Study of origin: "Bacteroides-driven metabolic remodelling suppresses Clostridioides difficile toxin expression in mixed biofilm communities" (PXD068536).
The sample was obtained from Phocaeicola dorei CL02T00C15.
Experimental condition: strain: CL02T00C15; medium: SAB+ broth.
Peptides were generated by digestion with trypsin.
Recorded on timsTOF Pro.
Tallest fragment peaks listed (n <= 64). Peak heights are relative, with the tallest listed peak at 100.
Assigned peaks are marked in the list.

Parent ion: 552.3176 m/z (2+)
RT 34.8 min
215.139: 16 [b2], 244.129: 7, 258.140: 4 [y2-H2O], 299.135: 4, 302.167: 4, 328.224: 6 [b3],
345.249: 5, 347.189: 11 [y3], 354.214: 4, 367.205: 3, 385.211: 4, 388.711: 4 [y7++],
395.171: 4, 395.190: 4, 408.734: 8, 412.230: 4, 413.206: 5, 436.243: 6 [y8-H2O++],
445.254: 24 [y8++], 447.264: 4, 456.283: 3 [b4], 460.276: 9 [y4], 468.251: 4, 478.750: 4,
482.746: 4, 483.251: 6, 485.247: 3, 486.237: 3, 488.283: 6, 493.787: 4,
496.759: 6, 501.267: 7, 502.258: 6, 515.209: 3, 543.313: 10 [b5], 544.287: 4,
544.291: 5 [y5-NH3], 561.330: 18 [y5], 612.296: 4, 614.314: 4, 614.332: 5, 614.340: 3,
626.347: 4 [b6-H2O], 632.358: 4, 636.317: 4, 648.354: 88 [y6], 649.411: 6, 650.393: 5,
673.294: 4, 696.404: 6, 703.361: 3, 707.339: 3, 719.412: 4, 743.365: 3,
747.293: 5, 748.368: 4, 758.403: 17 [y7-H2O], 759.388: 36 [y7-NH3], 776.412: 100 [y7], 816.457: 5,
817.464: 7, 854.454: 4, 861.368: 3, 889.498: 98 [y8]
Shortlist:
1. TLIQSTLAEK (near certain)
PTMs: none | Elemental formula: C48H86N12O17 | Calculated mass: 1102.6234 Da | Matched intensity: 69% | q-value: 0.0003 | Order taken from the database: T1-L2, A8-K10